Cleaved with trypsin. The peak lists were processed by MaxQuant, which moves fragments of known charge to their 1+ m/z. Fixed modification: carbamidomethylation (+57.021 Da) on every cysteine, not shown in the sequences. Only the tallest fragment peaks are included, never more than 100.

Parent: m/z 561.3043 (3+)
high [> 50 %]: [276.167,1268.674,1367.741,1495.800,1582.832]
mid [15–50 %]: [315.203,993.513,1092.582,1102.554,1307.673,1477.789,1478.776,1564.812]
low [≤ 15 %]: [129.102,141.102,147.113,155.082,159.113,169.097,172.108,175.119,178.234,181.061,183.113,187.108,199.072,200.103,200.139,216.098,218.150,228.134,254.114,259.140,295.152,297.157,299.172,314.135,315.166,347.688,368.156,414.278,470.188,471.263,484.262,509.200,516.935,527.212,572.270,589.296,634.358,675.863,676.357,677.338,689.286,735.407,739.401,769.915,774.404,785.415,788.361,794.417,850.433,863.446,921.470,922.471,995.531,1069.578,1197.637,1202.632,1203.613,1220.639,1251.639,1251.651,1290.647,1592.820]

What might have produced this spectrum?
VSQVAQQRPVPTDTR - 99%

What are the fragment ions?
a_2 159.113 | b_2-H2O 169.097 | int AQ-CO 172.108 | y_1 175.119 | b_2 187.108 | int AQ 200.103 | int QV-CO 200.139 | int SQ 216.098 | int QV 228.134 | y_2-NH3 259.140 | y_2 276.167 | y_5²⁺ 295.152 | b_3-H2O 297.157 | int QVA 299.172 | int PTD 314.135 | b_3 315.166 | y_8²⁺ 471.263 | int AQQR 484.262 | y_5-NH3 572.270 | y_5 589.296 | y_12-NH3²⁺ 675.863 | y_13-H2O²⁺ 739.401 | y_7 785.415 | y_9 1069.578 | y_10 1197.637 | y_11-NH3 1251.639 | y_11 1268.674 | y_12 1367.741 | y_13-H2O 1477.789 | y_13-NH3 1478.776 | y_13 1495.800 | y_14-H2O 1564.812 | y_14 1582.832

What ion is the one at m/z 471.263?
m/z 471.263, ion y_8²⁺, the last 8 residues (RPVPTDTR), charge 2+.